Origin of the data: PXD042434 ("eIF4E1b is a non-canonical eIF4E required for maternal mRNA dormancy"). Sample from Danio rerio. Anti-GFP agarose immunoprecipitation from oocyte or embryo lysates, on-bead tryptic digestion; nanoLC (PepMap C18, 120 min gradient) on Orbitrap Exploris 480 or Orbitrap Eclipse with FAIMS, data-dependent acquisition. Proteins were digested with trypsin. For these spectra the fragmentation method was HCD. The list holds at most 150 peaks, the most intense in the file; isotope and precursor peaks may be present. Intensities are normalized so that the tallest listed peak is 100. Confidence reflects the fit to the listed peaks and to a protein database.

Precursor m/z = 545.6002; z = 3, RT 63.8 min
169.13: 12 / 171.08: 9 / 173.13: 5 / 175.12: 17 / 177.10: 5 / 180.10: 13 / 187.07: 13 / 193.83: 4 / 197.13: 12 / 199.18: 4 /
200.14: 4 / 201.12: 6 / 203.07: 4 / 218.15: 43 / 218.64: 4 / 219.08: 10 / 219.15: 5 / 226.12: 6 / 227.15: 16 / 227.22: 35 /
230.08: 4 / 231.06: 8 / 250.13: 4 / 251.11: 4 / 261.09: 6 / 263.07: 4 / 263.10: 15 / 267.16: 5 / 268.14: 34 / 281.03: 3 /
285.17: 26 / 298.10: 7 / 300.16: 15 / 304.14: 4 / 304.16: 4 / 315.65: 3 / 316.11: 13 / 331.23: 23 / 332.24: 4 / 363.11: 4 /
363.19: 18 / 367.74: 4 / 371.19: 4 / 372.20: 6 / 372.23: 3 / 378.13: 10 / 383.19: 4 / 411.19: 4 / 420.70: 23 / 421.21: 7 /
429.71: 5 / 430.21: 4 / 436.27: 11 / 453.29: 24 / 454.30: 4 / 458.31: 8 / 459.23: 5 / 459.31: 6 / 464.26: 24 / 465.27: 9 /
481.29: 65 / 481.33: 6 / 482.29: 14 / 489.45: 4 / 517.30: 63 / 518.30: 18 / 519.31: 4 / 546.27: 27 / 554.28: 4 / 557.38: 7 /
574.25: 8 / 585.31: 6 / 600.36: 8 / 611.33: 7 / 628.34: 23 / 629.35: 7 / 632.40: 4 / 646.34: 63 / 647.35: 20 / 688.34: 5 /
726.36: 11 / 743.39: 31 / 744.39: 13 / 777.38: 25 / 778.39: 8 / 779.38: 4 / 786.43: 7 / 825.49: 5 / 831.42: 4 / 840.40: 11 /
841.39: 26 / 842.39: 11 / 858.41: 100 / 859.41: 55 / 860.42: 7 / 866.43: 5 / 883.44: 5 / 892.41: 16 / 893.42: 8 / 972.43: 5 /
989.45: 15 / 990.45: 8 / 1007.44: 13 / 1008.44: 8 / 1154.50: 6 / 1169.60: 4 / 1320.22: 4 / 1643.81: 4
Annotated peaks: y2+ 218.15, y3+ 331.23, y5+ 517.30, y6+ 646.34, y7+ 777.38, y8+ 892.41, y9+ 1007.44, y10+ 1154.50, b2+ 285.17, b4+ 481.29, b6+ 743.39, b6++ 372.20, b7+ 858.41, b7++ 429.71, b8+ 989.45, y2-H2O+ 200.14, y2-NH3+ 201.12, b2-H2O+ 267.16, b2-NH3+ 268.14, b4-NH3+ 464.26, b5-NH3+ 611.33, b6-NH3+ 726.36, b6-H2O++ 363.19, b7-H2O+ 840.40, b7-NH3+ 841.39, b7-H2O++ 420.70, b8-NH3+ 972.43, a4+ 453.29, int PV-CO 169.13, int EG 187.07, int PV 197.13, int DD-CO 203.07, int DD 231.06, int ME 261.09, int FD 263.10, int EGE-H2O 298.10, int GEL 300.16, int EGE 316.11, int GELA 371.19, int FDD 378.13, int PVFD 459.23, int PVFDD 574.25, y2+ iso1 219.15, y3+ iso1 332.24, b7-H2O++ iso1 421.21, b7++ iso1 430.21, a4+ iso1 454.30, b4-NH3+ iso1 465.27, b4+ iso1 482.29, y5+ iso1 518.30, y5+ iso2 519.31, y6+ iso1 647.35, b6+ iso1 744.39, y7+ iso1 778.39, b7-NH3+ iso1 842.39, b7+ iso1 859.41, b7+ iso2 860.42, y8+ iso1 893.42, b8+ iso1 990.45, y9+ iso1 1008.44
ID: QRPVFDDMEGELAK
Estimated confidence: 99%
Modified residues: none
Theoretical neutral mass: 1633.7770 Da
Share of listed intensity explained: 75%
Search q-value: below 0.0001
Species: Danio rerio